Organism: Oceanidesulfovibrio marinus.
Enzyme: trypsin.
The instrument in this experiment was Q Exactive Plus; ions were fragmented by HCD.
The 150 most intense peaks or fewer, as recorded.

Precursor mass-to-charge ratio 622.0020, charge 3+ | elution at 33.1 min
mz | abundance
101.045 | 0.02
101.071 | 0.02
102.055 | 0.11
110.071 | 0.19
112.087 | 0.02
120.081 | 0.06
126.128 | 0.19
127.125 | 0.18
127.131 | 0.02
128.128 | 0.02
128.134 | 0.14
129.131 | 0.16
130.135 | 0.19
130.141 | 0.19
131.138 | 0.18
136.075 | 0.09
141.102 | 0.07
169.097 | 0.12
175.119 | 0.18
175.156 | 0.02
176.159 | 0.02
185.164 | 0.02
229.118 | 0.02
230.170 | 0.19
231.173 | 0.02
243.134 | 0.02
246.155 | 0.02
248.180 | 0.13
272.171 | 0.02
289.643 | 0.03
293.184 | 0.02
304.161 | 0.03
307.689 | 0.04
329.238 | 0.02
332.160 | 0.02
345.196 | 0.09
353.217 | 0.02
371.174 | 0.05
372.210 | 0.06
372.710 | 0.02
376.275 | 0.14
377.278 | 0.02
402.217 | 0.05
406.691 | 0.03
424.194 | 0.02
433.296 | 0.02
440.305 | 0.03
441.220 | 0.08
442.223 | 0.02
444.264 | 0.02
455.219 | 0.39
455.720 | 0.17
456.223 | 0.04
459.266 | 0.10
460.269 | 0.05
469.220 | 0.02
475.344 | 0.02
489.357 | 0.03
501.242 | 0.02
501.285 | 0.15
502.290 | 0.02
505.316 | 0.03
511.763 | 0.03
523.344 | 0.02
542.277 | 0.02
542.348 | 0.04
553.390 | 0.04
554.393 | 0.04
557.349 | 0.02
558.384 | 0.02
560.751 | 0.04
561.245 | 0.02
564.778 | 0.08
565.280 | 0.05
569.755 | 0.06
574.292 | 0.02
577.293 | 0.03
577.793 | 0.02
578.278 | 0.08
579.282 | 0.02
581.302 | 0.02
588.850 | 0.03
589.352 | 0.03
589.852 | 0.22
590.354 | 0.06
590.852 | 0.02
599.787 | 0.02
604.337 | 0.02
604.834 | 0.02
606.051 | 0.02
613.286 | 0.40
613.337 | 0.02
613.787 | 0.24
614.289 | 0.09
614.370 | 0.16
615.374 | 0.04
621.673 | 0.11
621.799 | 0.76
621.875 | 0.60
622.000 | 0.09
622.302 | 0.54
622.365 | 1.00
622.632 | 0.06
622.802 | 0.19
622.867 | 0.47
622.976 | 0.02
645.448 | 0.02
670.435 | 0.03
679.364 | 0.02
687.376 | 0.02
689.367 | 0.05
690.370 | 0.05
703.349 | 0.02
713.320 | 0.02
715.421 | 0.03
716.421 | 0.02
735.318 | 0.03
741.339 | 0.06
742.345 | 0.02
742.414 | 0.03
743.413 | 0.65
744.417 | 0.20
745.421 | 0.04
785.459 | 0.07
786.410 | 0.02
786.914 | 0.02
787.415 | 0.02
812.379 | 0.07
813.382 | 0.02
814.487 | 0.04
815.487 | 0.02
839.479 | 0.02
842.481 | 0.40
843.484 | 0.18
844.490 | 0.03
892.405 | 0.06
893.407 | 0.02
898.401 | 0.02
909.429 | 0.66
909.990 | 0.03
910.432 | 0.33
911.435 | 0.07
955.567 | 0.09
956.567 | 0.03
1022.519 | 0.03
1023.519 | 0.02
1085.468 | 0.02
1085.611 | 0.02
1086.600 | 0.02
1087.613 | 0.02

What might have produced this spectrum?
1. [TMT6plex]-GDVLEVIPAYHHER	0.98

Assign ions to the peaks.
[(102.055, "imm. E"), (110.071, "imm. H"), (112.087, "imm. R-NH3"), (126.128, "tag reporter"), (127.125, "tag reporter"), (127.131, "tag reporter"), (128.128, "tag reporter"), (128.134, "tag reporter"), (129.131, "tag reporter"), (130.135, "tag reporter"), (130.141, "tag reporter"), (131.138, "tag reporter"), (136.075, "imm. Y"), (141.102, "internal PA-CO"), (169.097, "internal PA"), (175.119, "y1"), (229.118, "internal EV"), (230.170, "whole tag"), (231.173, "whole tag M+1"), (243.134, "internal LE"), (289.643, "y4²⁺"), (304.161, "y2"), (332.160, "internal PAY"), (371.174, "y5²⁺"), (402.217, "b2"), (406.691, "y6²⁺"), (424.194, "y3-NH3"), (441.220, "y3"), (442.223, "y3 M+1"), (455.219, "y7²⁺"), (455.720, "y7²⁺ M+1"), (456.223, "y7²⁺ M+2"), (469.220, "internal PAYH"), (501.285, "b3"), (502.290, "b3 M+1"), (511.763, "y8²⁺"), (578.278, "y4"), (579.282, "y4 M+1"), (614.370, "b4"), (615.374, "b4 M+1"), (622.000, "precursor³⁺"), (715.421, "a5"), (716.421, "a5 M+1"), (735.318, "internal PAYHHE"), (741.339, "y5"), (742.345, "y5 M+1"), (743.413, "b5"), (744.417, "b5 M+1"), (745.421, "b5 M+2"), (812.379, "y6"), (813.382, "y6 M+1"), (814.487, "a6"), (815.487, "a6 M+1"), (842.481, "b6"), (843.484, "b6 M+1"), (844.490, "b6 M+2"), (892.405, "y7-NH3"), (893.407, "y7-NH3 M+1"), (909.429, "y7"), (910.432, "y7 M+1"), (911.435, "y7 M+2"), (955.567, "b7"), (956.567, "b7 M+1"), (1022.519, "y8"), (1023.519, "y8 M+1")]

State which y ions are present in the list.
y1, y2, y3, y4, y5, y6, y7 and y8.

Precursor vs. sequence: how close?
Referenced to the computed m/z of 622.0020, the error is 0.0 ppm.

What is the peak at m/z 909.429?
m/z 909.429 is assigned as y7, that is, the last 7 residues (PAYHHER), charge 1+.

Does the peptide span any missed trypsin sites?
Zero missed sites.